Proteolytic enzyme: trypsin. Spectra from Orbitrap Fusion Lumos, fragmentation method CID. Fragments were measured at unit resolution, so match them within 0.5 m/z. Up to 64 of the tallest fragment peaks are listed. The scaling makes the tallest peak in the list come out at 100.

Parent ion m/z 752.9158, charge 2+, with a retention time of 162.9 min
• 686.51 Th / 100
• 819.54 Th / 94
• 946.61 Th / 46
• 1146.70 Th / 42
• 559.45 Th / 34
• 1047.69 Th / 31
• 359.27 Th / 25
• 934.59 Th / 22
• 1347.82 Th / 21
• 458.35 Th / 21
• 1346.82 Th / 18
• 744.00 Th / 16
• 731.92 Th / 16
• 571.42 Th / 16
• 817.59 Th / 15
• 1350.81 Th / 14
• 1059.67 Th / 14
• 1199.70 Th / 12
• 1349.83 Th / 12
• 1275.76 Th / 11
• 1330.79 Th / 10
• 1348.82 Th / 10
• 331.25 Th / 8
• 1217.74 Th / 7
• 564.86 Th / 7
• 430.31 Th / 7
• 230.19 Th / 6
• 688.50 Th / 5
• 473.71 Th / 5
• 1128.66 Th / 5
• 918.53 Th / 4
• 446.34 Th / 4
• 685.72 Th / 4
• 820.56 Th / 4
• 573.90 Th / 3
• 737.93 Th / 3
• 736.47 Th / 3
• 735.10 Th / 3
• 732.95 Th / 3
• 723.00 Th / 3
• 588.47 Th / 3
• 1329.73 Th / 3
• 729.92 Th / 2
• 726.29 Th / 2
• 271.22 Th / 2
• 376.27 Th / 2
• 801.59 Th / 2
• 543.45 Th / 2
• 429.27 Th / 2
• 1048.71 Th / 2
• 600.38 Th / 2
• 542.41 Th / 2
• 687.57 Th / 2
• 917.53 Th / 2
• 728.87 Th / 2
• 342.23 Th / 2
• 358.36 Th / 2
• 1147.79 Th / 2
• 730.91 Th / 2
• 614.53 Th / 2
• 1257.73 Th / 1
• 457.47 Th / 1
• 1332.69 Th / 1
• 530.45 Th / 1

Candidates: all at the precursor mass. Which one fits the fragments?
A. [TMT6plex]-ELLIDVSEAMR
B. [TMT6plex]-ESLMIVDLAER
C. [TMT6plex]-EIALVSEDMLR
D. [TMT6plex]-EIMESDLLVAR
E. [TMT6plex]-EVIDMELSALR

Option: E; peptide: [TMT6plex]-EVIDMELSALR. Tally of matched b and y ions: 6 for A, 10 for B, 6 for C, 11 for D and 17 for E.

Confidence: 0.99
Interpreted peaks:
446.34  y4
559.45  y5
688.50  y6
819.54  y7
934.59  y8
1047.69  y9
1146.70  y10
573.90  y10++
458.35  b2
571.42  b3
686.51  b4
817.59  b5
946.61  b6
1059.67  b7
1217.74  b9
1330.79  b10
429.27  y4-NH3
801.59  y7-H2O
564.86  y10-H2O++
1199.70  b9-H2O
331.25  a1
430.31  a2
543.45  a3
918.53  a6
359.27  b1 or y3
744.00  parent-H2O++
687.57  b4 13C
820.56  y7 13C
1048.71  y9 13C
1147.79  y10 13C